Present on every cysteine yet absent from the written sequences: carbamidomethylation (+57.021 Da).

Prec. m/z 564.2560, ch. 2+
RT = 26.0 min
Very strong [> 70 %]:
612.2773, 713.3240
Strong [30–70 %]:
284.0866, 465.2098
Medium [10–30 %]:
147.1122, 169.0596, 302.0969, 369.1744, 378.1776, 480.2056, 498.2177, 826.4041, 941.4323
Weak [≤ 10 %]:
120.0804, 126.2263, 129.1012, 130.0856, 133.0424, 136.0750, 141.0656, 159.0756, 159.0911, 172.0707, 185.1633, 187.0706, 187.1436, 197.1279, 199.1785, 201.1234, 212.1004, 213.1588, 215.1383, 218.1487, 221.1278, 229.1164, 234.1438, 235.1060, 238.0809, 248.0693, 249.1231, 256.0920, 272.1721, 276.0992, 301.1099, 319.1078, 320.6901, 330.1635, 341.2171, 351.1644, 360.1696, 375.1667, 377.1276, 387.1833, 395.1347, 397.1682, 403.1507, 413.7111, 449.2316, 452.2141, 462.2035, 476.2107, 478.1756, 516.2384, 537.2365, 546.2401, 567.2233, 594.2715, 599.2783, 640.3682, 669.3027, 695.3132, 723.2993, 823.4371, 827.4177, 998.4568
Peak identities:
imm(F) 120.0804
y1-H2O 129.1012
y1-NH3 130.0856
imm(C(cam)) 133.0424
y1 147.1122
a2 159.0756
b2-H2O 169.0596
b2 187.0706
LT-CO internal 187.1436
LT-H2O internal 197.1279
y2-NH3 201.1234
LT internal 215.1383
y2 218.1487
TF-CO internal 221.1278
DL internal 229.1164
FS internal 235.1060
SC internal 248.0693
TF internal 249.1231
b3-H2O 284.0866
b3 302.0969
SCA internal 319.1078
DLT internal 330.1635
y3-H2O 360.1696
FSC-H2O internal 377.1276
y3 378.1776
GDLT internal 387.1833
FSC internal 395.1347
b4-H2O 397.1682
y7 2+ 413.7111
y4 465.2098
b5-H2O 498.2177
y5-H2O 594.2715
y5 612.2773
y6-H2O 695.3132
y6 713.3240
y7 826.4041
y8 941.4323
y9 998.4568
Interpretation: EGDLTFSCAK, high
Mods: only the fixed ones | Precursor mass error: +0.9 ppm | Intensity explained: 78% | Bonds covered: 9 of 9 | Organism: Caenorhabditis elegans | Precursor neutral mass: 1126.497 Da | Order not shown by the fragments: none

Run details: The analysed material came from Caenorhabditis elegans. Sample details: material: embryos; treatment: heat stress (26 °C); extract: GFP-Trap immunoprecipitation. The protease used was trypsin. Acquired on Orbitrap Exploris 480 with HCD.